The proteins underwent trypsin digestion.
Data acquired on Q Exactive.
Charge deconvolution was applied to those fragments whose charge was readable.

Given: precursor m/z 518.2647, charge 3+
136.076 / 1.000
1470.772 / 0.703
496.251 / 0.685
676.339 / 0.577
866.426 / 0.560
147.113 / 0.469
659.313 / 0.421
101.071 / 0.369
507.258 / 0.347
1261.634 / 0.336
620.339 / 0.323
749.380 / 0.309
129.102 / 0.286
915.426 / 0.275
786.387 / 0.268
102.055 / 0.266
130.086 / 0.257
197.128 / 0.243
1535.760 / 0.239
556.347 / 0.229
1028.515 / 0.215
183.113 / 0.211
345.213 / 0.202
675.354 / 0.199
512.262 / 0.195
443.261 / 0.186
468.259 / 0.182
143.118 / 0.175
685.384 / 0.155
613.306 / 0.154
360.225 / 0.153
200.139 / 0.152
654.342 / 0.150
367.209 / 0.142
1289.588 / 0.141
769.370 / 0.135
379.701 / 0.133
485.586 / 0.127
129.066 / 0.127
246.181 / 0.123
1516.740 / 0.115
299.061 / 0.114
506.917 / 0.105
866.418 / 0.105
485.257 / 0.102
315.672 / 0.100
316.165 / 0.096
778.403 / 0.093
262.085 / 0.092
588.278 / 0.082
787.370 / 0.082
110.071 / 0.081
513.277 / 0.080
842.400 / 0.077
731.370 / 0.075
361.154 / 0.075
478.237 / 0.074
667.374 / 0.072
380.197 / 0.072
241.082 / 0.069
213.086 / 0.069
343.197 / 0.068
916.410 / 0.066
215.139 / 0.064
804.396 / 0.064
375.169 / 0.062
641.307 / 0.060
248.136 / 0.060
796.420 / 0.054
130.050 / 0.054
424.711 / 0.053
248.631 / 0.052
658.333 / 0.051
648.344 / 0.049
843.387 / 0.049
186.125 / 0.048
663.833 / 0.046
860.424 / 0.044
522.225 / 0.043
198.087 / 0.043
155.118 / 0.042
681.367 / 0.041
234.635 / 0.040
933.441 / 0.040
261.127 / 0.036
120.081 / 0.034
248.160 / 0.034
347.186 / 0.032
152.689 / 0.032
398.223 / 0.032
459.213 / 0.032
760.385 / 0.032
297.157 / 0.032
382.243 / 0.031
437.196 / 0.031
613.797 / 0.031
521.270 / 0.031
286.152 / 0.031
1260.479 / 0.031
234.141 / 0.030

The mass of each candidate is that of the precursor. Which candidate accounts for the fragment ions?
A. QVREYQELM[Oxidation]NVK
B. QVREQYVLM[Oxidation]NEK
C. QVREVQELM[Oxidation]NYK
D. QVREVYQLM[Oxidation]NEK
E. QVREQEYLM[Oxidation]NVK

A, which is QVREYQELM[Oxidation]NVK.

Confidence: almost certain
Peak labels:
a1: 101.071
immonium E: 102.055
y1-H2O: 129.102
y1-NH3: 130.086
immonium Y: 136.076
y1: 147.113
a2: 200.139
y2: 246.181
b4-H2O 2+: 248.136
b4-NH3 2+: 248.631
int. LM[Oxidation]: 261.127
int. M[Oxidation]N: 262.085
int. RE: 286.152
y3-NH3: 343.197
y3: 360.225
int. M[Oxidation]NV: 361.154
b3-NH3: 367.209
int. LM[Oxidation]N: 375.169
y4-CH4SO: 443.261
b4-NH3: 496.251
y4: 507.258
p-H2O 3+: 512.262
b4: 513.277
y5-CH4SO: 556.347
b9-H2O 2+: 588.278
y5: 620.339
a5: 648.344
b5-H2O: 658.333
b5-NH3: 659.313
b5: 676.339
y6-CH4SO: 685.384
y6-H2O: 731.370
y6: 749.380
b6-H2O: 786.387
b6-NH3: 787.370
b6: 804.396
y7-NH3: 860.424
b7-H2O: 915.426
b7-NH3: 916.410
b7: 933.441
b8-H2O: 1028.515
b10-H2O: 1289.588